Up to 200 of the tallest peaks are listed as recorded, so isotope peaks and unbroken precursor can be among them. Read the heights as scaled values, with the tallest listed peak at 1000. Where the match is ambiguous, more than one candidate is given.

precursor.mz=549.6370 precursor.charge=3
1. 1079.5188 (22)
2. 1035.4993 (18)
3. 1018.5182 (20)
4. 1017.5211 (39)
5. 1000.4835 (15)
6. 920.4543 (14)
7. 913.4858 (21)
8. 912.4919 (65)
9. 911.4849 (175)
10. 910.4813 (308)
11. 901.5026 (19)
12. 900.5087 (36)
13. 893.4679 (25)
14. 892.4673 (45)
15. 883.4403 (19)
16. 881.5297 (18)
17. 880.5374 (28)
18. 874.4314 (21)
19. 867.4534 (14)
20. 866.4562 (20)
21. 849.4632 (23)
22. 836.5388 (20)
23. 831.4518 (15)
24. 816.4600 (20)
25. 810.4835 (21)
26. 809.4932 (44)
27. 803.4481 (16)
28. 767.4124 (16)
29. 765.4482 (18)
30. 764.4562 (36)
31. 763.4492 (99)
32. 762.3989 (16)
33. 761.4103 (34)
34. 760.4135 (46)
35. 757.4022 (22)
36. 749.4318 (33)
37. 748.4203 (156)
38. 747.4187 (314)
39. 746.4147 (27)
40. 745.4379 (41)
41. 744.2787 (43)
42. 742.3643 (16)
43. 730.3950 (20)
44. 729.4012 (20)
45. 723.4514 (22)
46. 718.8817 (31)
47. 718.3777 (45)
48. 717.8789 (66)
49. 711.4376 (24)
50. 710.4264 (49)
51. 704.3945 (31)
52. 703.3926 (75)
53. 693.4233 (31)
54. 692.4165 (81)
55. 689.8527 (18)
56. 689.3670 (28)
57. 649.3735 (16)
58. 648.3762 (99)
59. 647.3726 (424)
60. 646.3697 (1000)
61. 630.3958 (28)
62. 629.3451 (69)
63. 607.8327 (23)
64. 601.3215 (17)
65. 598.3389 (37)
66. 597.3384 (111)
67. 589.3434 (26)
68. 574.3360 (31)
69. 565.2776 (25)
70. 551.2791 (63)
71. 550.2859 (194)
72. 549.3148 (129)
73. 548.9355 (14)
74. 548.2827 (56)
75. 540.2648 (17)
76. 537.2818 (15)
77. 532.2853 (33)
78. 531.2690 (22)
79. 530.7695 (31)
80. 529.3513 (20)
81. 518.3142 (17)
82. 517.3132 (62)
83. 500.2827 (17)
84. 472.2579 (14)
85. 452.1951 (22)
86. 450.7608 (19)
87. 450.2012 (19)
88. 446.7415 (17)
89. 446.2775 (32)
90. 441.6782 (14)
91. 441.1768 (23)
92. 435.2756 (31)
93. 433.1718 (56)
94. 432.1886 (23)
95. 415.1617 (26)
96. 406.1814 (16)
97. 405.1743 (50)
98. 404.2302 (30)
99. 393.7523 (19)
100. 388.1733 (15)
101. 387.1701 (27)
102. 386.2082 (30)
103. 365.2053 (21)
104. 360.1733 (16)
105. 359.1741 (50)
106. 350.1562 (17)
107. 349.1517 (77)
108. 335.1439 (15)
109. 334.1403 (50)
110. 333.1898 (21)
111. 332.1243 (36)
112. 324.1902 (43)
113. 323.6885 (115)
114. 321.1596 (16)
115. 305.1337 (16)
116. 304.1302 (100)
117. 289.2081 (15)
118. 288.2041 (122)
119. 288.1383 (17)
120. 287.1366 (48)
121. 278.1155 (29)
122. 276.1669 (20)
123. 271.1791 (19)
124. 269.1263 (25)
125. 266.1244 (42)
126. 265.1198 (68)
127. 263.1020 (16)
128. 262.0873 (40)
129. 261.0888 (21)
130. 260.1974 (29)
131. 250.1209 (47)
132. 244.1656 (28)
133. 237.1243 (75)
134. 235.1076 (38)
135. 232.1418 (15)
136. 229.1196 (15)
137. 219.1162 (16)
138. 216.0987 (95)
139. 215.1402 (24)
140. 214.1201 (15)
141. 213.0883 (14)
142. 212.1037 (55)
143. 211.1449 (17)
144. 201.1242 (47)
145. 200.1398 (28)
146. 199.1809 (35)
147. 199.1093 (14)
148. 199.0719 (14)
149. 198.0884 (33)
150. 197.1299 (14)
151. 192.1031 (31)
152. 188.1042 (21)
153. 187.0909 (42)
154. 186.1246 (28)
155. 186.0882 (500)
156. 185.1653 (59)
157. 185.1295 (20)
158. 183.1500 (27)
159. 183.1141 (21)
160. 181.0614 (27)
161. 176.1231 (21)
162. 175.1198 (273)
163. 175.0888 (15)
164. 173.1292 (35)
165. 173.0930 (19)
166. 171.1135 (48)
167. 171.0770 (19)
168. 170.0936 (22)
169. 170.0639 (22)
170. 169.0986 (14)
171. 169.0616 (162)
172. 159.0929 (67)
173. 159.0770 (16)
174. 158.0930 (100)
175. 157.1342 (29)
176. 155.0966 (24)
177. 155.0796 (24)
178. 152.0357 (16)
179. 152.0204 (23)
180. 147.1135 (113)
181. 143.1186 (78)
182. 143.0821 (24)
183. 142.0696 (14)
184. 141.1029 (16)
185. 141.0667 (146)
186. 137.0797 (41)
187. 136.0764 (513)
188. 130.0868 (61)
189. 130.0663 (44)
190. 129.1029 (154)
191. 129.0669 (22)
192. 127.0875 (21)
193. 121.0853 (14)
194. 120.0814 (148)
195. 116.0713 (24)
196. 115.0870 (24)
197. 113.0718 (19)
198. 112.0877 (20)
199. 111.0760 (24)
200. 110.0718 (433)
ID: RIVGYGNAADLALTGR
Certainty: very high
Alternatives: none found
Mass error: -0.5 ppm
Share of listed intensity explained: 29%
Neutral mass: 1645.889 Da
Specificity: one end was not made by the enzyme
Order not shown by the fragments: R1-I2, V3-Y5, A9-D10
Explained peaks: 112.0877 is immonium R-NH3, 127.0875 is b_2-NH3++, 136.0764 is immonium Y, 137.0797 is immonium Y iso1, 158.0930 is y_1-NH3, 175.1198 is y_1, 176.1231 is y_1 iso1, 232.1418 is y_2, 278.1155 is int. GYG, 323.6885 is b_6++, 324.1902 is b_6++ iso1, 333.1898 is y_3, 446.2775 is y_4, 500.2827 is y_5-NH3, 517.3132 is y_5, 518.3142 is y_5 iso1, 589.3434 is b_5, 601.3215 is b_12++, 629.3451 is b_6-NH3, 630.3958 is y_6, 646.3697 is b_6, 647.3726 is b_6 iso1, 648.3762 is b_6 iso2, 649.3735 is b_6 iso3, 689.3670 is y_14++, 760.4135 is b_7, 761.4103 is b_7 iso1, 816.4600 is y_8, 831.4518 is b_8, 1000.4835 is b_10-NH3, 1017.5211 is b_10, 1018.5182 is b_10 iso1

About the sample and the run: The peptides come from proteins digested with trypsin. Fragmentation technique: HCD.